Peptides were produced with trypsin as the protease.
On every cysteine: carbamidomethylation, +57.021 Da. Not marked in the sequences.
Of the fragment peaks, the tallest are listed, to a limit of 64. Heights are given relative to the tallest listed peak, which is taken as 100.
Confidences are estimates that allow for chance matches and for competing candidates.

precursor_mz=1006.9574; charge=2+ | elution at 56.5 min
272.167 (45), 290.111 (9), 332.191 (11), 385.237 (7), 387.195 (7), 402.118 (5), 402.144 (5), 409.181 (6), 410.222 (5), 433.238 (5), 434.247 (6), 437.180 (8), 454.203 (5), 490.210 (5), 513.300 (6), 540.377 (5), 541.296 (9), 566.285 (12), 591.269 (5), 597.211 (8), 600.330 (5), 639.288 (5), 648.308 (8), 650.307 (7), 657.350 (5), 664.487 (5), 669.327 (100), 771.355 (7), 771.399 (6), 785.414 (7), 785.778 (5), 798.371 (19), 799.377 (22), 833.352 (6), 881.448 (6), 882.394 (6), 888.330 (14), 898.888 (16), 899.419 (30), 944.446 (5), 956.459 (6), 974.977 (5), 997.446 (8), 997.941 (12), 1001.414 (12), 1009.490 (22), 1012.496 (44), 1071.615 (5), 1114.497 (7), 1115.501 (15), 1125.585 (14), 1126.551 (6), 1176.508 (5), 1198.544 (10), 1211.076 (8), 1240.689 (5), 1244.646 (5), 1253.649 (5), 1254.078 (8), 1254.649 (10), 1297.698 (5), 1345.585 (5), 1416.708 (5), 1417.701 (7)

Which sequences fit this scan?
TMGFCYQILTEPNADPR
ID confidence: 99%

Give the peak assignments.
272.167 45 y2
290.111 9 b3
332.191 11 unknown
385.237 7 unknown
387.195 7 y3
402.118 5 unknown
402.144 5 unknown
409.181 6 unknown
410.222 5 unknown
433.238 5 unknown
434.247 6 unknown
437.180 8 b4
454.203 5 unknown
490.210 5 unknown
513.300 6 unknown
540.377 5 unknown
541.296 9 unknown
566.285 12 unknown
591.269 5 unknown
597.211 8 b5
600.330 5 unknown
639.288 5 unknown
648.308 8 unknown
650.307 7 unknown
657.350 5 unknown
664.487 5 unknown
669.327 100 y6
771.355 7 unknown
771.399 6 unknown
785.414 7 unknown
785.778 5 unknown
798.371 19 y7
799.377 22 unknown
833.352 6 unknown
881.448 6 unknown
882.394 6 y8-NH3
888.330 14 b7
898.888 16 unknown
899.419 30 y8
944.446 5 unknown
956.459 6 unknown
974.977 5 unknown
997.446 8 unknown
997.941 12 precursor-H2O(2+)
1001.414 12 b8
1009.490 22 unknown
1012.496 44 y9
1071.615 5 unknown
1114.497 7 b9
1115.501 15 unknown
1125.585 14 y10
1126.551 6 unknown
1176.508 5 unknown
1198.544 10 unknown
1211.076 8 unknown
1240.689 5 unknown
1244.646 5 unknown
1253.649 5 y11
1254.078 8 unknown
1254.649 10 unknown
1297.698 5 unknown
1345.585 5 unknown
1416.708 5 y12
1417.701 7 y12+i